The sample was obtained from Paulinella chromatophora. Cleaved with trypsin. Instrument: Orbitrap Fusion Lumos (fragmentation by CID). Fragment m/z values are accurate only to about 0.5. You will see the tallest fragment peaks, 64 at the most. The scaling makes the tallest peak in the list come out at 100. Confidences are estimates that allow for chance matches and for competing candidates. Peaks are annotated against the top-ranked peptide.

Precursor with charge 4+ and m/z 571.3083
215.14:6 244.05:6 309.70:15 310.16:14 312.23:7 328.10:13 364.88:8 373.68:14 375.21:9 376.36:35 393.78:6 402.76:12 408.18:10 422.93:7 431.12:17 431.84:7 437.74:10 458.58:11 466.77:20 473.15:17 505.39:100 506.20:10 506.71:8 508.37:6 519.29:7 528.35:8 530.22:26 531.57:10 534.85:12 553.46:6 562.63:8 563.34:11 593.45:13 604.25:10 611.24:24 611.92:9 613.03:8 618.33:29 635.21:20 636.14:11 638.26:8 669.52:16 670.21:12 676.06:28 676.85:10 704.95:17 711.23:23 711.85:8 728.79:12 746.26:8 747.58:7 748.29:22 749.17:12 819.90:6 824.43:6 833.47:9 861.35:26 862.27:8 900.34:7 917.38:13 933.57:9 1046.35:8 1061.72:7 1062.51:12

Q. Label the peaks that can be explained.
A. 376.36 is y1 +K(tmt), 505.39 is y2 +E, 618.33 is y3 +L, 309.70 is y3²⁺, 746.26 is y4 +Q, 373.68 is y4²⁺, 437.74 is y5²⁺ +Q, 676.06 is y9²⁺, 711.23 is y10²⁺ +A, 215.14 is b2 +VD, 635.21 is b6, 748.29 is b7 +L, 861.35 is b8 +L, 466.77 is b9²⁺ +A, 669.52 is b12²⁺ +EYI, 704.95 is b13²⁺ +A, 506.20 is y2 M+1, 749.17 is b7 M+1, 862.27 is b8 M+1

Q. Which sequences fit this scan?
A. VDADAYLLAEYIAQQLEK(tmt) - 0.99

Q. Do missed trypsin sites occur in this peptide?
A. Zero missed sites.